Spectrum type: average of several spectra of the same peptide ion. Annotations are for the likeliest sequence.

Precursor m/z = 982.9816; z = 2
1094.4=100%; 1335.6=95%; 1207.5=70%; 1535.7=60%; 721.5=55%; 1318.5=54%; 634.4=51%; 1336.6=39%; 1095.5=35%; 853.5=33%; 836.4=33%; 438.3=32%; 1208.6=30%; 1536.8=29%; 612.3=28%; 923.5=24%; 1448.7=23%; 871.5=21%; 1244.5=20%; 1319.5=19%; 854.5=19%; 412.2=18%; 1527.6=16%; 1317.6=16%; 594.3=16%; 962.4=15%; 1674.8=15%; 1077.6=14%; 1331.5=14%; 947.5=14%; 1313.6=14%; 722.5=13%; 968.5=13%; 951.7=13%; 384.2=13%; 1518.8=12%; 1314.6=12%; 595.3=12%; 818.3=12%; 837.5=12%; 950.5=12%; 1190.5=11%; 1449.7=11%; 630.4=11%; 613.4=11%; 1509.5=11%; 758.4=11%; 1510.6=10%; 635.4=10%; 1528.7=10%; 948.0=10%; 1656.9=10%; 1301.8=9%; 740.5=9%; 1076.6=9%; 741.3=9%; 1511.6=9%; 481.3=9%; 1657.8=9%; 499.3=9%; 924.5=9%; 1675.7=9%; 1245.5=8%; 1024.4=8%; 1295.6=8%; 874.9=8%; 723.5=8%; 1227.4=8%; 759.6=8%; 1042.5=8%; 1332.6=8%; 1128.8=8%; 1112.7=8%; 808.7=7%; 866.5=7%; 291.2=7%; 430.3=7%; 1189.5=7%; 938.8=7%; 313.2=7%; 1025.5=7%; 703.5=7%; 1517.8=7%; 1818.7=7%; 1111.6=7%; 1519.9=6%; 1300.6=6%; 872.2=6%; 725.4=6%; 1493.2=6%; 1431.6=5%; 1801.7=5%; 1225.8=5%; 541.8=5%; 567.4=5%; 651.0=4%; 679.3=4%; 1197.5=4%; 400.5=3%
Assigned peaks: 291.2 is y3+ +GSK; 438.3 is y4+ +F; 634.4 is y6+ +PV; 721.5 is y7+ +S; 836.4 is y8+ +D; 923.5 is y9+ +S; 1094.4 is y11+ +NG; 1207.5 is y12+ +L; 1335.6 is y13+ +Q; 1448.7 is y14+ +I; 1535.7 is y15+ +S; 874.9 is y17++ +NV; 430.3 is b4+; 630.4 is b6+ +SI; 758.4 is b7+ +Q; 871.5 is b8+ +L; 1042.5 is b10+ +NG; 1244.5 is b12+ +SD; 1331.5 is b13+ +S; 1527.6 is b15+ +PV; 1674.8 is b16+ +F; 1818.7 is b18+ +GS; 703.5 is y7-H2O+; 962.4 is y10-H2O+; 1189.5 is y12-H2O+; 1190.5 is y12-NH3+; 1317.6 is y13-H2O+; 1431.6 is y14-NH3+; 1517.8 is y15-H2O+; 1518.8 is y15-NH3+; 313.2 is b3-H2O+; 412.2 is b4-H2O+; 499.3 is b5-H2O+; 612.3 is b6-H2O+; 740.5 is b7-H2O+; 853.5 is b8-H2O+; 968.5 is b9-NH3+; 1024.4 is b10-H2O+; 1111.6 is b11-H2O+; 1227.4 is b12-NH3+; 1313.6 is b13-H2O+; 1656.9 is b16-H2O+; 1801.7 is b18-NH3+; 818.3 is y8-H2O+ or y16++; 613.4 is b6-H2O+ iso1; 635.4 is y6+ iso1; 722.5 is y7+ iso1; 837.5 is y8+ iso1; 924.5 is y9+ iso1; 1095.5 is y11+ iso1; 1208.6 is y12+ iso1; 1245.5 is b12+ iso1; 1314.6 is b13-H2O+ iso1; 1332.6 is b13+ iso1; 1336.6 is y13+ iso1; 1449.7 is y14+ iso1; 1519.9 is y15-NH3+ iso1; 1528.7 is b15+ iso1; 1536.8 is y15+ iso1; 1657.8 is b16-H2O+ iso1; 1675.7 is b16+ iso1
Rank 1: ESNVSIQLNGSDSPVFGSK
Reliability: very high
Formula: C83H133N23O32
Cleavages seen: 13 of 18

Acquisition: Sample from Schizosaccharomyces pombe. The technique used to fragment the peptides was CID. Fragment m/z values are accurate only to about 0.5.